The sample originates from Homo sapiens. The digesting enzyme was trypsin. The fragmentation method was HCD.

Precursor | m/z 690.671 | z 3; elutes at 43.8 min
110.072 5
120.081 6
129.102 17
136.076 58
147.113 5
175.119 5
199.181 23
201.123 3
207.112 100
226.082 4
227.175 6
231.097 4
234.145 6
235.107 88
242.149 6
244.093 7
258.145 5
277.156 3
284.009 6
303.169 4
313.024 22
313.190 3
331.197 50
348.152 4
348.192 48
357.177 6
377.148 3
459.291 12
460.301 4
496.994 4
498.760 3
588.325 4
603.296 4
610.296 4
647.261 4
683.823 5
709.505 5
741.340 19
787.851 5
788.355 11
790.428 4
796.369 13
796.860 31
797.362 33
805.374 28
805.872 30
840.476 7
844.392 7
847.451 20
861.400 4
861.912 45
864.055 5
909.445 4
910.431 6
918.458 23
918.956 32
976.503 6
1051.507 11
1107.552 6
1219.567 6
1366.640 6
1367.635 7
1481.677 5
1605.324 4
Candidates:
  AYLLQN[+0.9840]FNEEGTTEKPSK	high, 98%
Mods: deamidation on N6
Share of listed intensity explained: 85%
Cleavages seen: 13 of 17
From protein: E3 ubiquitin-protein ligase UBR4 (UBR4, Q5T4S7)
Organism: Homo sapiens
Measured neutral mass: 2068.991 Da
Fragment assignments:
- y1, 147.113
- y2, 234.145
- y3, 331.197
- y4, 459.291
- y7, 790.428
- y8, 847.451
- y9, 976.503
- y11, 1219.567
- y11++, 610.296
- y12, 1366.640
- y12++, 683.823
- y13, 1481.677
- y13++, 741.340
- y14++, 805.374
- y15++, 861.912
- y16++, 918.458
- b2, 235.107
- b3, 348.192
- y1-H2O, 129.102
- y3-H2O, 313.190
- y14-H2O++, 796.369
- y14-NH3++, 796.860
- y16-H2O++, 909.445
- b15-H2O++, 861.400
- b16-NH3++, 910.431
- a2, 207.112
- internal-LL-CO, 199.181
- internal-LL, 227.175
- internal-TE, 231.097
- internal-LQ, 242.149
- internal-QN[+0.9840], 244.093
- internal-EK, 258.145
- internal-YL, 277.156
- internal-LQN[+0.9840], 357.177
- internal-N[+0.9840]FN, 377.148
- F immonium, 120.081
- Y immonium, 136.076
- y14-NH3++ M+1, 797.362
- y14++ M+1, 805.872
- y16++ M+1, 918.956
- y12 M+1, 1367.635